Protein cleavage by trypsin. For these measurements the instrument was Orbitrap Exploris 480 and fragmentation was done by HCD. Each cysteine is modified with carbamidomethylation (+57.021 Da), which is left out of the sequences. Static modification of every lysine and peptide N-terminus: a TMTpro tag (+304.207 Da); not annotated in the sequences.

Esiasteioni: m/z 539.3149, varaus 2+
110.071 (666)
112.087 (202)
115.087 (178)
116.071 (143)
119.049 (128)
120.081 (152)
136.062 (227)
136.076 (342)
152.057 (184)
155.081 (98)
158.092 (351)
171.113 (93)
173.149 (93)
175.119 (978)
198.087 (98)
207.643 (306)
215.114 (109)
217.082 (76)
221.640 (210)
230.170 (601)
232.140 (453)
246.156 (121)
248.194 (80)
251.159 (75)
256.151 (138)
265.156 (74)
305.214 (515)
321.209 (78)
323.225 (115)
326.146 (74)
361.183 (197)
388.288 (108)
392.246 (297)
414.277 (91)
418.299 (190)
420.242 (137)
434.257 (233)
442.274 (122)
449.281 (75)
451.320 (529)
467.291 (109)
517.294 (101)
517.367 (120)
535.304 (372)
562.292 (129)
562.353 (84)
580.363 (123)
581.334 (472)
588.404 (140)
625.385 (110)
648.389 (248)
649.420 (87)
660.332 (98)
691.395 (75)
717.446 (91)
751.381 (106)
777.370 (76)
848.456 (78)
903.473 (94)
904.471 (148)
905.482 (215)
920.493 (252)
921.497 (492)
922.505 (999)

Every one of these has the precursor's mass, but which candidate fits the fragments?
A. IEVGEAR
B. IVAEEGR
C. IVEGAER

Which one? B, IVAEEGR.

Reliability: almost certain
Marked peaks: 112.087 [Imm-R-NH3], 158.092 [y1-NH3+], 175.119 [y1+], 215.114 [y2-NH3+], 232.140 [y2+], 305.214 [tag ion], 361.183 [y3+], 418.299 [b1+], 517.367 [b2+], 588.404 [b3+], 660.332 [y6+], 717.446 [b4+]